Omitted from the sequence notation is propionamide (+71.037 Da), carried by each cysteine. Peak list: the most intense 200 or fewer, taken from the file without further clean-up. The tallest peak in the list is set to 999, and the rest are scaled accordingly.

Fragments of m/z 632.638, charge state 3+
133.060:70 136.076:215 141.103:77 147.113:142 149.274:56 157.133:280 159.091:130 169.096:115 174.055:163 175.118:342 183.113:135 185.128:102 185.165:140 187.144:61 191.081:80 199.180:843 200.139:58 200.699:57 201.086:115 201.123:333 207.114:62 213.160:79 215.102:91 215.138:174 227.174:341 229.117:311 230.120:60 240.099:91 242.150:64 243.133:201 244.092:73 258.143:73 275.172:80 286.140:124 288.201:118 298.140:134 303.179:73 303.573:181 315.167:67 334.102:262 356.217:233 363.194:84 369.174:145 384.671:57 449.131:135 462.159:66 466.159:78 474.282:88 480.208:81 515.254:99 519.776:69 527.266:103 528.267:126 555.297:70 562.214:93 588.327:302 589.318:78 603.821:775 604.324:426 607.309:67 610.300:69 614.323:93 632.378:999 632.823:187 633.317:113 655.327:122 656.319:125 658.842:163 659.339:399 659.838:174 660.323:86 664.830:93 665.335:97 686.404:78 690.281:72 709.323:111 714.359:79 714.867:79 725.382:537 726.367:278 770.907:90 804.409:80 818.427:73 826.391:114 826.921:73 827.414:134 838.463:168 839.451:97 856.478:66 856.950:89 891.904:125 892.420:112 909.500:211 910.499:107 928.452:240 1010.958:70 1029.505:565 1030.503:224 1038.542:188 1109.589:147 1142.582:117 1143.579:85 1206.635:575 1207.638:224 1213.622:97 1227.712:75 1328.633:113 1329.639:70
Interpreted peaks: [(159.09, "imm(W)"), (175.12, "y1"), (201.12, "a2"), (229.12, "b2"), (230.12, "b2 isotope"), (288.20, "y2"), (298.14, "int. PAE"), (363.19, "y5++"), (369.17, "int. PAEA"), (449.13, "int. DW[Dioxidation]D"), (462.16, "int. W[Dioxidation]DQ"), (474.28, "y3"), (519.78, "y8++"), (555.30, "y9++"), (562.21, "b4"), (588.33, "y4"), (603.82, "y10++"), (604.32, "y10++ isotope"), (658.84, "y11-H2O++"), (659.34, "y11-NH3++"), (659.84, "y11-NH3++ isotope"), (690.28, "b5"), (725.38, "y5"), (838.46, "y6"), (891.90, "y14++"), (909.50, "y7"), (910.50, "y7 isotope"), (1038.54, "y8"), (1109.59, "y9"), (1206.64, "y10"), (1207.64, "y10 isotope")]
Candidate: IDW[Dioxidation]DQPAEAIHNWIR, probability 85%
Molecular formula: C85H122N24O26; Backbone bonds with an ion: 13 of 14; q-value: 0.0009; Source protein: 10-formyltetrahydrofolate dehydrogenase (ALDH1L1, E1BMG9); Position in protein: 211-225; Precursor neutral mass: 1894.892 Da

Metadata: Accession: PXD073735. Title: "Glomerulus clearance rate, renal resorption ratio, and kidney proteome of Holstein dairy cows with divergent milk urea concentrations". Sample organism: Bos taurus. The sample: strain: German Holstein; material: kidney cortex and medulla; medium: total mixed ration, 15% crude protein. For digestion, trypsin was used. The data come from Q Exactive HF.